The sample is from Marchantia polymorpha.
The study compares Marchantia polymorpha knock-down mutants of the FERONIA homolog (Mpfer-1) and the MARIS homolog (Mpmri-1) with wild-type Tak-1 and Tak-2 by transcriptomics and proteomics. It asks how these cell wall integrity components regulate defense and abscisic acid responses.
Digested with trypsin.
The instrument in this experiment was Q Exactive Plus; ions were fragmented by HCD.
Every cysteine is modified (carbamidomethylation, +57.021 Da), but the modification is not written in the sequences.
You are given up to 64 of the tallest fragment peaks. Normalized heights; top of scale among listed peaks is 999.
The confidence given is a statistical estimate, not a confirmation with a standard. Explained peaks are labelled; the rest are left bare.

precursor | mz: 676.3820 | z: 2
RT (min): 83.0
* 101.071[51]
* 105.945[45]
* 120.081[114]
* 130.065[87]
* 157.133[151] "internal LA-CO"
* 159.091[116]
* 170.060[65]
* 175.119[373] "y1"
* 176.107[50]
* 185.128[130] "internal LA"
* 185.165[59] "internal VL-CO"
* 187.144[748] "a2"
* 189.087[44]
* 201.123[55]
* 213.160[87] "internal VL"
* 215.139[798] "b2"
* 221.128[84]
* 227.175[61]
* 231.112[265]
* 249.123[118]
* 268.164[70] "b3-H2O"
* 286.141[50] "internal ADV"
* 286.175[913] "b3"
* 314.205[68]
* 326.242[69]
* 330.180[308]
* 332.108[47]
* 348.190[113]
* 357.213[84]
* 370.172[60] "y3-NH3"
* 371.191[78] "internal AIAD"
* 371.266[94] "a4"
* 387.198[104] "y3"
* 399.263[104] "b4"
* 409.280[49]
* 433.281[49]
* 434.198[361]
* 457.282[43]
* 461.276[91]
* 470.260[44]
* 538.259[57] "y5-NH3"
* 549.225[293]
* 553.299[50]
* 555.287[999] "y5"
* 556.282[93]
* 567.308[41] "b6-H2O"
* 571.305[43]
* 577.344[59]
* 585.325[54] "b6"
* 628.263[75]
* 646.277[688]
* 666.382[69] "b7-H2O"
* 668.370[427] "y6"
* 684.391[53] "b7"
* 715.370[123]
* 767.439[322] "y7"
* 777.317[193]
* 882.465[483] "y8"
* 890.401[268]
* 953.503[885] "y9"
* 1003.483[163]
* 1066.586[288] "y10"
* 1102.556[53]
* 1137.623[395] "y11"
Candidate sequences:
1. TLAIADVLPAPDR 99%
Elemental formula: C60H102N16O19
Monoisotopic mass: 1350.7507 Da
Precursor error: -0.9 ppm
Share of listed intensity explained: 63%
Backbone bonds with an ion: 9 of 12
Protein match: Nucleoporin Nup133/Nup155-like N-terminal domain-containing protein (AXG93_4031s1120, A0A176WFD6)
Location: 484-496
Protein's organism: Marchantia polymorpha
Residues whose order the peaks leave open: T1-L2, P9-A10, P11-D12